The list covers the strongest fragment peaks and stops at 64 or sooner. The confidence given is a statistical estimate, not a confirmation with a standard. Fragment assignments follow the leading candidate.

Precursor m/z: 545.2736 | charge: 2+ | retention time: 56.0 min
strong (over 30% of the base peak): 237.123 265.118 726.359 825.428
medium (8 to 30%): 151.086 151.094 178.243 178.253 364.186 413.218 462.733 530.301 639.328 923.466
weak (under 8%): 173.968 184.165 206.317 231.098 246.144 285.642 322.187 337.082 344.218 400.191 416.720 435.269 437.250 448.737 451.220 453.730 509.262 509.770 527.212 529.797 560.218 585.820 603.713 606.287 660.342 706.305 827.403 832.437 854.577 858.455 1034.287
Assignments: 322.187 -> y2 +RF | 435.269 -> y3 +L | 639.328 -> y5 +GM(ox) | 726.359 -> y6 +S | 825.428 -> y7 +V | 413.218 -> y7 2+ | 265.118 -> b2 +TY | 364.186 -> b3 +V | 451.220 -> b4 +S | 462.733 -> b8 2+ | 453.730 -> b8-H2O 2+ | 237.123 -> a2
Peptide call: TYVSGM(ox)LRF - secure, 99%
PTMs: oxidation on M6
Formula: C49H76N12O14S
Mass error: +0.2 ppm
Intensity explained: 61%
Precursor neutral mass: 1088.533 Da
Order taken from the database: T1-Y2, G5-M6

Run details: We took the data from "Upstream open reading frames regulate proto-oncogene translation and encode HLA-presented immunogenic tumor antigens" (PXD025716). Sampled organism(s): Homo sapiens. Conditions of this sample: material: CD34-enriched hematopoietic progenitor cells from mobilized blood; clinical group: benign (no hematological malignancy); extract: HLA class I peptides (W6/32 immunoaffinity); method: nano-LC-MS/MS, Orbitrap Fusion Lumos, CID, positive. Enzyme: none (no digestion step). Which fragmentation method? CID.